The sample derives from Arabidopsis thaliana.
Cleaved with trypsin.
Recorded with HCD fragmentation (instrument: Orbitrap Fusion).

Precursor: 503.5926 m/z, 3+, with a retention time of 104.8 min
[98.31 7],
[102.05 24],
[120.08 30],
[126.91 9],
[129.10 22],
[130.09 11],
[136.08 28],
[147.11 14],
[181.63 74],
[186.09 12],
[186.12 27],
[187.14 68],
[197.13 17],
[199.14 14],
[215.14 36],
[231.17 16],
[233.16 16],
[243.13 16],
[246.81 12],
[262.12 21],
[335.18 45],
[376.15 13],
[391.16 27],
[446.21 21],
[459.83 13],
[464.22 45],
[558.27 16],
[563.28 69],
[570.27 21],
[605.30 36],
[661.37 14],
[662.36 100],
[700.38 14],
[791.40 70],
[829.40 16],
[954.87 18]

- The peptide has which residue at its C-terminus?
  It is lysine (K).

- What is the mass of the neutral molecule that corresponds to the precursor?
  1507.756 Da, i.e. (m/z − 1.00728) × 3.

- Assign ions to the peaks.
  imm E (102.05), imm F (120.08), y1-H2O+ (129.10), y1-NH3+ (130.09), y1+ (147.11), a2+ (187.14), b2-H2O+ (197.13), VV internal (199.14), b2+ (215.14), EL internal (243.13), FN internal (262.12), y3+ (335.18), FNE internal (391.16), y4-H2O+ (446.21), y4+ (464.22), y5+ (563.28), b5+ (605.30), y6+ (662.36), y7+ (791.40)

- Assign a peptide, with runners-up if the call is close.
  TLFNELEVVEGMK
Probability correct: 0.99
Also possible: nothing close

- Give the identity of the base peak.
  You are looking at y6+ at m/z 662.36, which corresponds to the last 6 residues (VVEGMK), charge 1+.

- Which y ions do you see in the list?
  y1, y3, y4, y5, y6 and y7.

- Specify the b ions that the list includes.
  b2 and b5.

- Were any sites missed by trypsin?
  None.